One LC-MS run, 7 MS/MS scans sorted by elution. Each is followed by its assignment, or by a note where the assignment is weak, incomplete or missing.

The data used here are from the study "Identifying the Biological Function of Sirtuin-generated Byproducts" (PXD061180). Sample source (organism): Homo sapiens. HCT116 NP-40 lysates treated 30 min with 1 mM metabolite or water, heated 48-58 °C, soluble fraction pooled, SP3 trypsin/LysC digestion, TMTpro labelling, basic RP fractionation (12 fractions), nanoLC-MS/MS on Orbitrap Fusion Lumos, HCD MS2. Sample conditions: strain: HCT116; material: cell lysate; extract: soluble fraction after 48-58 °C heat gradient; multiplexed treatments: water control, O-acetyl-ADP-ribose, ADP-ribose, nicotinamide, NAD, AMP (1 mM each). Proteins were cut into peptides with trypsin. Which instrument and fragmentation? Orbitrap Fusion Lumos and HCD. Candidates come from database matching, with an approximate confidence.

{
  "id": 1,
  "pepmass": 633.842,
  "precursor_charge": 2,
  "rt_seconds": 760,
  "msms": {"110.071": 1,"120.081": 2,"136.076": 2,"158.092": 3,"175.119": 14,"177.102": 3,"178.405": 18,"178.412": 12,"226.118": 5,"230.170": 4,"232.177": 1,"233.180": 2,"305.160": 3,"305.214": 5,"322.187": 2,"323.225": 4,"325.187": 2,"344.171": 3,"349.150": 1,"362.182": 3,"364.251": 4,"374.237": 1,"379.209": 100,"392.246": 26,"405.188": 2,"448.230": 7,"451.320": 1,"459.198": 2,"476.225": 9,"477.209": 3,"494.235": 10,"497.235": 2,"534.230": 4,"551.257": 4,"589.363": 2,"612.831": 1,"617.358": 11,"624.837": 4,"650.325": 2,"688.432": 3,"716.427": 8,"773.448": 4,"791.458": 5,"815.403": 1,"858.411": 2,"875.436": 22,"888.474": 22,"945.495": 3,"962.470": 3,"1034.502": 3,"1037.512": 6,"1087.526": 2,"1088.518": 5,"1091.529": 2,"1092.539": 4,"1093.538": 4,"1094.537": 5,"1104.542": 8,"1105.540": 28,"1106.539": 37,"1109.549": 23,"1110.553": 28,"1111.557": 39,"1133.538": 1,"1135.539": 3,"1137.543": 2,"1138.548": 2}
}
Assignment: (+304.21)-SPQVGN(+0.98)GFR
How sure: high, 99%
Mods: a TMTpro tag on the N-terminus and deamidation on N6
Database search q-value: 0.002
Fragment assignments: Imm-F (120.081) | y1-NH3 (158.092) | y1 (175.119) | int PQ (226.118) | y2-NH3 (305.160) | intact tag (305.214) | y2 (322.187) | int PQV (325.187) | y3-NH3 (362.182) | a1 (364.251) | y3 (379.209) | b1 (392.246) | y4-H2O (476.225) | y4-NH3 (477.209) | y4 (494.235) | int PQVGN(+0.98) (497.235) | y5-NH3 (534.230) | y5 (551.257) | a3 (589.363) | b3 (617.358) | precursor-H2O^2 (624.837) | y6 (650.325) | a4 (688.432) | b4 (716.427) | b5 (773.448) | y8-NH3 (858.411) | y8 (875.436) | b6 (888.474) | b7 (945.495)

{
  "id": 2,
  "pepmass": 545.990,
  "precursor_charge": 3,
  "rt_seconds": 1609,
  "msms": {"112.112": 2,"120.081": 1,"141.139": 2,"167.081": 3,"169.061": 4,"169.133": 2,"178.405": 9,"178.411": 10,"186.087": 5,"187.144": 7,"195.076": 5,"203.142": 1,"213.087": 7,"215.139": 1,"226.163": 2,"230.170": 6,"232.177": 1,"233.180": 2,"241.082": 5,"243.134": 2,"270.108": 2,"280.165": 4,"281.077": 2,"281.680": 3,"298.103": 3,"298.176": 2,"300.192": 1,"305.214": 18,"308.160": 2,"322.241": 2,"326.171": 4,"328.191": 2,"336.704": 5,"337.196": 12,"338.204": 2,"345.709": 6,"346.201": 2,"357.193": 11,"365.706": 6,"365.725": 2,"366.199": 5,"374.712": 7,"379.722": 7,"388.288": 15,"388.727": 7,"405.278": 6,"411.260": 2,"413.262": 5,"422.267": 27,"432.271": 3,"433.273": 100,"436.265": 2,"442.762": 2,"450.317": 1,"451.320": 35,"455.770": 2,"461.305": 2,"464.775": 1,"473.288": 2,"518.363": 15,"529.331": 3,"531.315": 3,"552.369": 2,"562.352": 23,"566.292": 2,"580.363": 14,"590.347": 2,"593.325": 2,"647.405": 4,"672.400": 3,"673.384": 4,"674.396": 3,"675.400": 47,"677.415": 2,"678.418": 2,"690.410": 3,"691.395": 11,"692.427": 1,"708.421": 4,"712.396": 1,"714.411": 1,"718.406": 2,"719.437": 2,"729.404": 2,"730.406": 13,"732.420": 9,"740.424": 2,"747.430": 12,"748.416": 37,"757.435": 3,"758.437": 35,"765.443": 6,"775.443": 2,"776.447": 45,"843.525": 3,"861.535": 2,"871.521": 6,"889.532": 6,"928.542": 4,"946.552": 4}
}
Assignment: (+304.21)-QLET(-18.01)LGQEK(+304.21)
How sure: low, 60%
Lower-ranked matches: (+304.21)-QLETLGQE(-18.01)K(+304.21) - very low, 15%
The peaks do not settle the modification site.
Fragment assignments for the first candidate: int GQ (186.087) | int ET(-18.01)-H2O (195.076) | int ET(-18.01) (213.087) | int LE-CO (215.139) | y1^2 (226.163) | int LE (243.134) | y2-H2O^2 (281.680) | intact tag (305.214) | int LET(-18.01)-H2O (308.160) | int LET(-18.01) (326.171) | y3-H2O^2 (345.709) | y3-NH3^2 (346.201) | y4-NH3^2 (374.712) | a1 (405.278) | b1 (433.273) | y1 (451.320) | a2 (518.363) | b2-NH3 (529.331) | y2-H2O (562.352) | y2 (580.363) | a3 (647.405) | b3 (675.400) | y3-H2O (690.410) | y3-NH3 (691.395) | y3 (708.421) | b4-H2O (740.424) | y4-H2O (747.430) | y4-NH3 (748.416) | b4 (758.437) | y4 (765.443) | a5 (843.525) | b5 (871.521) | b6 (928.542)

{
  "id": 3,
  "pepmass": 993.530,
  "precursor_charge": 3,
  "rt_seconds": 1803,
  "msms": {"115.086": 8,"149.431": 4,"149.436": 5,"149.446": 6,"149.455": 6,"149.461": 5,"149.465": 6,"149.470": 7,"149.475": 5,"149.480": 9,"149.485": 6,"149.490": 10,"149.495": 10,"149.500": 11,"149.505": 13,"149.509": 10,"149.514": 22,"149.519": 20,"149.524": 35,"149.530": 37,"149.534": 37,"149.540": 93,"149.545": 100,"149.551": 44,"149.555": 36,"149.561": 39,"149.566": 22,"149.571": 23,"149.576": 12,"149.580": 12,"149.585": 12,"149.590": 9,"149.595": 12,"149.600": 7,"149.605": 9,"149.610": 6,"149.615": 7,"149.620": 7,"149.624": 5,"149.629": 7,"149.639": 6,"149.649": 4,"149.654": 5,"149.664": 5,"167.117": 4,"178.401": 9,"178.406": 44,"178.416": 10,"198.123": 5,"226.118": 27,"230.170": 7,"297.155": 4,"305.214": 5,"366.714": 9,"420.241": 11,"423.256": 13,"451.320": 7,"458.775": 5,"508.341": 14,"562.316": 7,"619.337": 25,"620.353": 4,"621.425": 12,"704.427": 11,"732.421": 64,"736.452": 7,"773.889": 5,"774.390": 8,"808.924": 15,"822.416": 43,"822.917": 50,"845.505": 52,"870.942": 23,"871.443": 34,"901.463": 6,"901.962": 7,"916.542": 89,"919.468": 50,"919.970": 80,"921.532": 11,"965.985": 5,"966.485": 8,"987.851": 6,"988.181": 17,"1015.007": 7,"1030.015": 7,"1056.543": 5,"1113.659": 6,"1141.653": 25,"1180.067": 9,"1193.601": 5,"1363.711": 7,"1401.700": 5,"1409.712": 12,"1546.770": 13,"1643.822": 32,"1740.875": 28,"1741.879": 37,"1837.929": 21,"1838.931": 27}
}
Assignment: (+304.21)-GAEGILAPQPPPPQQHQERPGAAAIGS
How sure: fairly high, 90%
Mods: a TMTpro tag on the N-terminus
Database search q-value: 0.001
Fragment assignments: int PGA (226.118) | int APQ (297.155) | intact tag (305.214) | b3 (562.316) | b4 (619.337) | a5 (704.427) | b5 (732.421) | y15^2 (773.889) | y15^2+i (774.390) | y16^2 (822.416) | y16^2+i (822.917) | b6 (845.505) | y17^2 (870.942) | y17^2+i (871.443) | b7 (916.542) | y18^2 (919.468) | y18^2+i (919.970) | precursor-NH3^3 (987.851) | precursor-NH3^3+i (988.181) | y11 (1056.543) | a9 (1113.659) | b9 (1141.653) | y12 (1193.601) | y15 (1546.770) | y16 (1643.822) | y17 (1740.875) | y17+i (1741.879) | y18 (1837.929) | y18+i (1838.931)

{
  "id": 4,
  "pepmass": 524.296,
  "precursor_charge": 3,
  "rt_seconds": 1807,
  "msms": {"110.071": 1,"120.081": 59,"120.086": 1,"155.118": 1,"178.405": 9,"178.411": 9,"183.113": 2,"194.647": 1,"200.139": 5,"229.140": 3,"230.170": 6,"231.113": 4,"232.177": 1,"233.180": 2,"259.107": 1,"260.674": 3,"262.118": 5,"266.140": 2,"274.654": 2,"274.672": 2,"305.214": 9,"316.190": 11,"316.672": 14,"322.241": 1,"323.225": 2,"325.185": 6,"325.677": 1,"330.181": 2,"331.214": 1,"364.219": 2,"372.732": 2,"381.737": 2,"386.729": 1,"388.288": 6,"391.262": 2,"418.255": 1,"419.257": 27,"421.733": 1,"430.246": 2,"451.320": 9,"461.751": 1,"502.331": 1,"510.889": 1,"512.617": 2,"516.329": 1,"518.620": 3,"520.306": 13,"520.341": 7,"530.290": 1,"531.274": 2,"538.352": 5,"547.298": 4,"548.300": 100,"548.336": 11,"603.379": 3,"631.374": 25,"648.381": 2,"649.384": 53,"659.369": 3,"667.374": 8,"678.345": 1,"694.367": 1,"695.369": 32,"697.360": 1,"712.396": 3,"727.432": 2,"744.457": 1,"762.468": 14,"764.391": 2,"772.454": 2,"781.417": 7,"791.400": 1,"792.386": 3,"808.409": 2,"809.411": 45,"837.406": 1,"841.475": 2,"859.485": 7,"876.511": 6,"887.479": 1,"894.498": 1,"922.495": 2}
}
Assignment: (+304.21)-NEFNLES(-18.01)K(+304.21)
How sure: medium, 75%
Lower-ranked matches: (+304.21)-NEFNLE(-18.01)SK(+304.21) - very low, 15%
The peaks do not settle the modification site.
Fragment assignments for the first candidate: Imm-F (120.081) | y2^2 (260.674) | int FN (262.118) | intact tag (305.214) | y3-H2O^2 (316.190) | y4-H2O^2 (372.732) | y4^2 (381.737) | a1 (391.262) | b1 (419.257) | y5-NH3^2 (430.246) | y1 (451.320) | y2-H2O (502.331) | precursor-NH3^3 (518.620) | a2 (520.306) | y2 (520.341) | b2-H2O (530.290) | b2-NH3 (531.274) | b2 (548.300) | y3-H2O (631.374) | y3 (649.384) | a3 (667.374) | b3-NH3 (678.345) | b3 (695.369) | y4-H2O (744.457) | y4 (762.468) | a4 (781.417) | b4-H2O (791.400) | b4-NH3 (792.386) | b4 (809.411) | y5-NH3 (859.485) | y5 (876.511) | a5 (894.498) | b5 (922.495)

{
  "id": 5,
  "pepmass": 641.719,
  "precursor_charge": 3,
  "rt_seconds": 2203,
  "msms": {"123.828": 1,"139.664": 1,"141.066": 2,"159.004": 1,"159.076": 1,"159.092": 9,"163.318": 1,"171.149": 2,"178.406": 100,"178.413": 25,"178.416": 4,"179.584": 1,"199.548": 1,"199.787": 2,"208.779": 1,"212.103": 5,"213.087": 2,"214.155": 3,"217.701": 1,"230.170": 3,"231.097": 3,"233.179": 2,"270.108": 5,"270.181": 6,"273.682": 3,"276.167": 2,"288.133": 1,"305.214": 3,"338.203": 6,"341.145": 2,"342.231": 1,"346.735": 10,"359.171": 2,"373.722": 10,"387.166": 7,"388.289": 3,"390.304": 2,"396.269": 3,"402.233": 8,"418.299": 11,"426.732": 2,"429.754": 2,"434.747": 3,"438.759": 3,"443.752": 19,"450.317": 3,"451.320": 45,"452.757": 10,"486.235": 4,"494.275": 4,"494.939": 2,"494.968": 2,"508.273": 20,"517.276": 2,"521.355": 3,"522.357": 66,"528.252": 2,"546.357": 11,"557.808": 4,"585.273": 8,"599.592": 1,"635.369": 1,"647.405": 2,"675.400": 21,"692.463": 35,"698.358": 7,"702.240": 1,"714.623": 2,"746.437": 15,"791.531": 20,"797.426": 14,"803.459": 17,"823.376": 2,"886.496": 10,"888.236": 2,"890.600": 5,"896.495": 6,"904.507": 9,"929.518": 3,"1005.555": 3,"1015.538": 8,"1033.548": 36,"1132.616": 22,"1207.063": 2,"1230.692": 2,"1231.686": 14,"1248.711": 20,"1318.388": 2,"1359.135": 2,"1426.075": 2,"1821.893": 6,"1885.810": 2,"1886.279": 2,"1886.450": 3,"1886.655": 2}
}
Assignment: (+304.21)-IQEAGTEVVK(+42.01)AK(+304.21)
How sure: fairly high, 90%
Mods: a TMTpro tag on the N-terminus, acetylation on K10 and a TMTpro tag on K12
Fragment assignments: int GT-H2O (141.066) | int GT (159.076) | int TE-H2O (213.087) | int TE (231.097) | int VK(+42.01) (270.181) | intact tag (305.214) | y3^2 (346.735) | a1 (390.304) | y4^2 (396.269) | b1 (418.299) | y1 (451.320) | y2 (522.357) | b2 (546.357) | a3 (647.405) | b3 (675.400) | y3 (692.463) | b4 (746.437) | y4 (791.531) | b5 (803.459) | b6-H2O (886.496) | y5 (890.600) | b6 (904.507) | a7 (1005.555) | b7-H2O (1015.538) | b7 (1033.548) | b8 (1132.616) | b9 (1231.686)

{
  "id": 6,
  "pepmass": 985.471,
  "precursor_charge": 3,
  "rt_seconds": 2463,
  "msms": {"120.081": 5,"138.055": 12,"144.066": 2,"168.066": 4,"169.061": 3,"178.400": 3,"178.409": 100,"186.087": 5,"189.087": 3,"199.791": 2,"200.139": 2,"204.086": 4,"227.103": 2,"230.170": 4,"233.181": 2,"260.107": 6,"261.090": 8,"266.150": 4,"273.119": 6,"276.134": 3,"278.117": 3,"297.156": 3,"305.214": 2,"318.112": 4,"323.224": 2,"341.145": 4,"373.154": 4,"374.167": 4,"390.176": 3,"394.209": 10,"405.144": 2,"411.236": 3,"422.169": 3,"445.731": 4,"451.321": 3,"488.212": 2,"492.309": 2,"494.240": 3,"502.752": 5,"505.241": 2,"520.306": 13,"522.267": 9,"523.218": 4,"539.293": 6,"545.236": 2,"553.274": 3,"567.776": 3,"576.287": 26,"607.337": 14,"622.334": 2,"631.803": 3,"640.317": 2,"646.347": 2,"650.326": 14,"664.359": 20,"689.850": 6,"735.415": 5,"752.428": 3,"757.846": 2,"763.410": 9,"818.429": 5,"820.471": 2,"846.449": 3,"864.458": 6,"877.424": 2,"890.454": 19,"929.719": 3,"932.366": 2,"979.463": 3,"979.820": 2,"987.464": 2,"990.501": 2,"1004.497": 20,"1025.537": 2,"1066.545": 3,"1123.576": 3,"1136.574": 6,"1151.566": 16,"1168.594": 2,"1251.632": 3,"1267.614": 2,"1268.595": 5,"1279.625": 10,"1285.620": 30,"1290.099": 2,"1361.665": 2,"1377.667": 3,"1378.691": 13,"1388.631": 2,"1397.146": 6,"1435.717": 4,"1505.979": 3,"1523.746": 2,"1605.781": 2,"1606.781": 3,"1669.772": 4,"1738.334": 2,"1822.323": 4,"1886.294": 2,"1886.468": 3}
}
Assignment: (+304.21)-SGASGPENFQVGSM(+15.99)PPAQQQITSGQM
How sure: high, 99%
Mods: a TMTpro tag on the N-terminus and oxidation on M14
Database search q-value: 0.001
Fragment assignments: Imm-F (120.081) | y2-H2O (260.107) | y2-NH3 (261.090) | int PPA (266.150) | int SGQ (273.119) | y2 (278.117) | int PAQ (297.156) | intact tag (305.214) | y3-NH3 (318.112) | int PEN (341.145) | int TSGQ (374.167) | int NFQ (390.176) | int PPAQ (394.209) | y4-NH3 (405.144) | y4 (422.169) | int PENF (488.212) | a3 (492.309) | b3 (520.306) | int PPAQQ (522.267) | y5 (523.218) | int PAQQQ (553.274) | b4 (607.337) | b5-H2O (646.347) | int PPAQQQ (650.326) | b5 (664.359) | b7 (890.454) | precursor-H2O^3 (979.463) | b8-NH3 (987.464) | b8 (1004.497) | a9 (1123.576) | b9 (1151.566) | a10 (1251.632) | y12-H2O (1267.614) | y12-NH3 (1268.595) | b10 (1279.625) | y12 (1285.620) | b11-NH3 (1361.665) | b11 (1378.691) | b12 (1435.717) | b14-CH4SO (1605.781) | b14-CH4SO+i (1606.781) | b14 (1669.772)

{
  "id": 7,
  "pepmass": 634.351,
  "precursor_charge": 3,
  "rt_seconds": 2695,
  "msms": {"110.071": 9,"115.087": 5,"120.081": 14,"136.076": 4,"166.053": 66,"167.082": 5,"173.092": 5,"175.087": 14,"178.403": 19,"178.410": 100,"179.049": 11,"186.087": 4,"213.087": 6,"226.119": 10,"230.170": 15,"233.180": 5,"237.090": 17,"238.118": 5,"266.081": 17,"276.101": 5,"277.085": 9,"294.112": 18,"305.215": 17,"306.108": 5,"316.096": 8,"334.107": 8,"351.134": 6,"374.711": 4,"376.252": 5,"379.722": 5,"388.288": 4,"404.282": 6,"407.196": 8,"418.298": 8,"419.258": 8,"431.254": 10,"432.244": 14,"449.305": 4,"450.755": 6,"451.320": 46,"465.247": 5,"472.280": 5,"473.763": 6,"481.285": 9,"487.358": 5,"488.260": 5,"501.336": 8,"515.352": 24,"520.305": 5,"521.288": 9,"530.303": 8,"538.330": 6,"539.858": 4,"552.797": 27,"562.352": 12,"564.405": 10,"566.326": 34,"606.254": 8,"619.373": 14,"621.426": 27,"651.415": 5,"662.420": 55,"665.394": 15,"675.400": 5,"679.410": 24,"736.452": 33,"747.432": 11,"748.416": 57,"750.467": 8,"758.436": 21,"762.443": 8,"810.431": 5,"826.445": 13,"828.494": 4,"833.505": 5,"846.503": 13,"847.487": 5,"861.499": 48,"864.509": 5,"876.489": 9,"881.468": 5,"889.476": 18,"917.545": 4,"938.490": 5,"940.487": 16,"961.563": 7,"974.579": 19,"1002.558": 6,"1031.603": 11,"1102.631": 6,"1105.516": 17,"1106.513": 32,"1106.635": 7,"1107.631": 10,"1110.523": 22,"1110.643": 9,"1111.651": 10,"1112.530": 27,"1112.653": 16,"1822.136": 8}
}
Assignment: (+304.21)-NFLM(+15.99)NPQN(+0.98)GLK(+304.21)
How sure: high, 99%
Mods: a TMTpro tag on the N-terminus, oxidation on M4, deamidation on N8 and a TMTpro tag on K11
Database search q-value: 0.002
Fragment assignments: Imm-F (120.081) | intact tag (305.215) | b1 (419.258) | y1 (451.320) | y6^2 (481.285) | a2 (538.330) | y2 (564.405) | b2 (566.326) | y3 (621.426) | a3 (651.415) | b3 (679.410) | y4 (736.452) | b4-CH4SO (762.443) | b4 (826.445) | y5-NH3 (847.487) | y5 (864.509) | b5-CH4SO (876.489) | b5 (940.487) | y6 (961.563)